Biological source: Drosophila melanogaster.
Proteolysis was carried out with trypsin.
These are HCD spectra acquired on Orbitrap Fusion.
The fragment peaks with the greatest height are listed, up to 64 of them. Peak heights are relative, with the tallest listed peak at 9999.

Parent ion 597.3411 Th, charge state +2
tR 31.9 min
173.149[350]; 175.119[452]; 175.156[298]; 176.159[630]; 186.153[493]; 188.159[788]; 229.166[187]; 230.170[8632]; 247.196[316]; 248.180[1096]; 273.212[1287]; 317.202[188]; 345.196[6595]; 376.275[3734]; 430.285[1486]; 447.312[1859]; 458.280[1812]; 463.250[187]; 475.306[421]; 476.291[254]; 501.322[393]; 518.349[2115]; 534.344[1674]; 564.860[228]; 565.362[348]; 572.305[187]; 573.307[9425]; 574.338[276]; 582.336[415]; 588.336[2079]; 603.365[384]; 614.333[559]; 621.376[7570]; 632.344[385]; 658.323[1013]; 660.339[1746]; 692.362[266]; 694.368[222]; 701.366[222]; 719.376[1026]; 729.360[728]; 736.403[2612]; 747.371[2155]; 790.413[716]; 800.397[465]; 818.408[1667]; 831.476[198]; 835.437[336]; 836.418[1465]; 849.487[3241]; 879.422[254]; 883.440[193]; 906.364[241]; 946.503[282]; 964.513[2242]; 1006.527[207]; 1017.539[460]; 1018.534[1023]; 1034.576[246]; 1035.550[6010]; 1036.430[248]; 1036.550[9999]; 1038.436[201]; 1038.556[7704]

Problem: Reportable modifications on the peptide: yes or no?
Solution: Yes. What should be reported: a TMT 6/10/11-plex tag on the N-terminus and a TMT 6/10/11-plex tag on K7.

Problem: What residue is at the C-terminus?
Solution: K, lysine.

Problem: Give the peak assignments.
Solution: {"376.275": "y1 +K[TMT6plex]", "447.312": "y2 +A", "534.344": "y3 +S", "621.376": "y4 +S", "736.403": "y5 +D", "849.487": "y6 +L", "345.196": "b1 +[TMT6plex]-D", "458.280": "b2 +L", "573.307": "b3 +D", "660.339": "b4 +S", "747.371": "b5 +S", "818.408": "b6 +A", "603.365": "y4-H2O", "719.376": "y5-NH3", "831.476": "y6-H2O", "729.360": "b5-H2O", "800.397": "b6-H2O", "317.202": "a1", "430.285": "a2", "632.344": "a4", "790.413": "a6", "588.336": "precursor-H2O++", "230.170": "tag ion"}

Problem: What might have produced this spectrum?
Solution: [TMT6plex]-DLDSSAK[TMT6plex]
Match probability: 99%
Other possibilities: none

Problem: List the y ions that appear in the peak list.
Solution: y1, y2, y3, y4, y5 and y6.

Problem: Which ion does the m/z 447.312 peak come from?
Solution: m/z 447.312 is identified as y2, representing the last 2 residues (AK), charge 1+.

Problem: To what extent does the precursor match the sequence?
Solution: The theoretical m/z is 597.3425, which gives an error of -2.4 ppm.